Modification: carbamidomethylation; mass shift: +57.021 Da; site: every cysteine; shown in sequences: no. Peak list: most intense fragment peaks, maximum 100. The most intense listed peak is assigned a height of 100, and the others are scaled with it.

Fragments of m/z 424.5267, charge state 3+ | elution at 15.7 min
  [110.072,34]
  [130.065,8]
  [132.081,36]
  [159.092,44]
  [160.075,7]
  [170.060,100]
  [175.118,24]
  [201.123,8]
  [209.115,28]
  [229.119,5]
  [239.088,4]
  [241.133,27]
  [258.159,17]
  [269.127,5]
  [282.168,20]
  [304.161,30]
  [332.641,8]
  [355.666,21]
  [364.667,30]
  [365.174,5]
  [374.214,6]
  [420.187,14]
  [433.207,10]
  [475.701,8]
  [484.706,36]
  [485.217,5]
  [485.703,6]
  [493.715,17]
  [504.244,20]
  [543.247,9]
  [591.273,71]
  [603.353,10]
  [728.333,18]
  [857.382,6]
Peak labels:
mz,ion
591.27,y5
159.09,W immonium
484.71,b8(2+)
110.07,H immonium
304.16,y2
364.67,y6(2+)
175.12,y1
355.67,y6-18(2+)
504.24,y4
728.33,y6
493.72,y8(2+)
258.16,a2
420.19,b7(2+)
433.21,y3
543.25,y9(2+)
475.70,b8-18(2+)
201.12,internal VE-28
857.38,y7
229.12,internal VE
Hits:
1. WVEEHSAEER: near certain, 99%
Modifications: none
Precursor error: +0.3 ppm
Neutral mass: 1270.558 Da

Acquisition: Recorded for this sample: organism: Medusavirus; material: purified virus particles; extract: whole virion proteins, tryptic digest; genome: AP018495. Digestion protease: trypsin. Source instrument: Q Exactive Plus.